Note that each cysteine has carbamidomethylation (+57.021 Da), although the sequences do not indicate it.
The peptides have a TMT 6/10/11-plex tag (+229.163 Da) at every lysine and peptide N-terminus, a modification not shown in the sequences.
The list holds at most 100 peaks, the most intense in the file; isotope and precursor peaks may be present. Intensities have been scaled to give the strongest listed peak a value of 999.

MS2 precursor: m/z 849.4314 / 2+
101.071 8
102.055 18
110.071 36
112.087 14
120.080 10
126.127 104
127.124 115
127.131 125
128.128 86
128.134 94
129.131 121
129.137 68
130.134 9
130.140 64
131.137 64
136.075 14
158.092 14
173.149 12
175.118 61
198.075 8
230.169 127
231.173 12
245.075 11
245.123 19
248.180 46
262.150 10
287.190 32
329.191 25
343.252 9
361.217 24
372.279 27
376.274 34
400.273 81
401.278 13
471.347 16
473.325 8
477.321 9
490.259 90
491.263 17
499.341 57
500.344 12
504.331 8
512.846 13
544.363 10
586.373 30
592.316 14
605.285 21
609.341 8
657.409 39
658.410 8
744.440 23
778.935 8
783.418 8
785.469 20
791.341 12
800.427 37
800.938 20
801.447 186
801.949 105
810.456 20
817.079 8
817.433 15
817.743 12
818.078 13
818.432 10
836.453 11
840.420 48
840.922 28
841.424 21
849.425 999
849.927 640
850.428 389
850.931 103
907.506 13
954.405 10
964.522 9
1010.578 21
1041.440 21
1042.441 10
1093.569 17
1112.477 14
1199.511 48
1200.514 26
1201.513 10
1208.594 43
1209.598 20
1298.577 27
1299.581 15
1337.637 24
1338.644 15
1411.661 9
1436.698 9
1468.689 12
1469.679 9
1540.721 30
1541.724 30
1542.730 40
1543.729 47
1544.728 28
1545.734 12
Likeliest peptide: GLVSASYGEDEVSR
Reliability: 99%
PTMs: only the fixed ones | Mass error: +0.7 ppm | Intensity explained: 81% | Bond coverage: 13 of 13 | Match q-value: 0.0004 | Protein: SAP30-binding protein (sap30bp, F1QJR8) | Order taken from the database: none
Interpreted peaks:
mz,ion
175.118,y1 +R
262.150,y2 +S
361.217,y3 +V
490.259,y4 +E
605.285,y5 +D
791.341,y7 +GE
954.405,y8 +Y
1041.440,y9 +S
1112.477,y10 +A
1199.511,y11 +S
1298.577,y12 +V
1411.661,y13 +L
287.190,b1 +G
400.273,b2 +L
499.341,b3 +V
586.373,b4 +S
657.409,b5 +A
744.440,b6 +S
907.506,b7 +Y
964.522,b8 +G
1093.569,b9 +E
1208.594,b10 +D
1337.637,b11 +E
1436.698,b12 +V
158.092,y1-17
245.123,y2-17
372.279,a2
471.347,a3
840.420,parent-18^2
849.425,parent^2
245.075,ED internal
102.055,imm(E)
112.087,imm(R-17)
136.075,imm(Y)
230.169,intact tag
126.127,reporter
127.124,reporter
127.131,reporter
128.128,reporter
128.134,reporter
129.131,reporter
129.137,reporter
130.134,reporter
130.140,reporter
131.137,reporter
231.173,intact tag iso1
401.278,b2 iso1
491.263,y4 iso1
500.344,b3 iso1
658.410,b5 iso1
840.922,parent-18^2 iso1
841.424,parent-18^2 iso2
849.927,parent^2 iso1
850.428,parent^2 iso2
850.931,parent^2 iso3
1042.441,y9 iso1
1200.514,y11 iso1
1201.513,y11 iso2
1209.598,b10 iso1
1299.581,y12 iso1
1338.644,b11 iso1

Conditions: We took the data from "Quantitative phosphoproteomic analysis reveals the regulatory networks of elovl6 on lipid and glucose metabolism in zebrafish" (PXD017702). Species: Danio rerio. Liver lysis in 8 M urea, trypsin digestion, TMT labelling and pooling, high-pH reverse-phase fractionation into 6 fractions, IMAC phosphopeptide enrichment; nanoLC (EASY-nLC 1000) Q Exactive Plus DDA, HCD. Recorded for this sample: material: liver; extract: IMAC phosphopeptide enrichment; tmt mix: wild type and elovl6 knockout livers. Digestion: trypsin. Spectra from Q Exactive Plus, fragmentation method HCD.